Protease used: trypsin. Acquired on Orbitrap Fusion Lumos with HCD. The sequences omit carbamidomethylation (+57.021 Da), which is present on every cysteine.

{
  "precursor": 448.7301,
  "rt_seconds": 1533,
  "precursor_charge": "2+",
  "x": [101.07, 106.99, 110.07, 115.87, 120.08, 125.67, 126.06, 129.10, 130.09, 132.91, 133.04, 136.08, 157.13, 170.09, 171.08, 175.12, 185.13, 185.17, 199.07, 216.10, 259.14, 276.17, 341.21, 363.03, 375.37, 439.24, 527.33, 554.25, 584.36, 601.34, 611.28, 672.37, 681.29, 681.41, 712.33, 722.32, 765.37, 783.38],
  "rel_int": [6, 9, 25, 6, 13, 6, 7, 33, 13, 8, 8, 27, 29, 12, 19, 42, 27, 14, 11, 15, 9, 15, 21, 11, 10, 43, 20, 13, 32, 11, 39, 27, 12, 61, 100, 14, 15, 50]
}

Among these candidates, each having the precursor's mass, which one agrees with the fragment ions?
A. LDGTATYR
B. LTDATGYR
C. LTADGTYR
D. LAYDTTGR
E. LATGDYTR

LATGDYTR, choice E. How many b and y ions match? 4 for A, 3 for B, 5 for C, 5 for D and 9 for E.

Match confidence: 0.99
Identified fragments: 175.12 y1, 276.17 y2, 439.24 y3, 554.25 y4, 611.28 y5, 712.33 y6, 783.38 y7, 185.13 b2, 722.32 b7, 259.14 y2-NH3, 765.37 y7-H2O, 157.13 a2, 136.08 imm(Y)